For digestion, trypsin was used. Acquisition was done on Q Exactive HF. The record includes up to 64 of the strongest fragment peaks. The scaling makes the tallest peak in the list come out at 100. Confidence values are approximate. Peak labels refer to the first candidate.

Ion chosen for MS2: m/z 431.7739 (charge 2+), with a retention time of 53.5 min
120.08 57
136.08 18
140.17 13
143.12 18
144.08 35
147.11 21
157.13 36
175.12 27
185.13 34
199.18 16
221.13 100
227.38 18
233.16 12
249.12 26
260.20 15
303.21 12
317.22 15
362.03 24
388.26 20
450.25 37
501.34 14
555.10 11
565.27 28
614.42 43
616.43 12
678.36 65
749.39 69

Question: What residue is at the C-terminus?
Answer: Lysine (K)

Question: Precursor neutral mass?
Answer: A neutral mass of 861.533 Da follows from (m/z − 1.00728) × 2.

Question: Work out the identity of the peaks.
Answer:
120.08 → F immonium
147.11 → y1
221.13 → a2
249.12 → b2
317.22 → y3
388.26 → y4
501.34 → y5
614.42 → y6

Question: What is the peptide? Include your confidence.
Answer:
1. TFLLAAVK: 99%

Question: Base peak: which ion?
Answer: That's a2 at m/z 221.13, in other words the first 2 residues (TF), charge 1+, minus CO.

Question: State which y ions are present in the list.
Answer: y1, y3, y4, y5 and y6.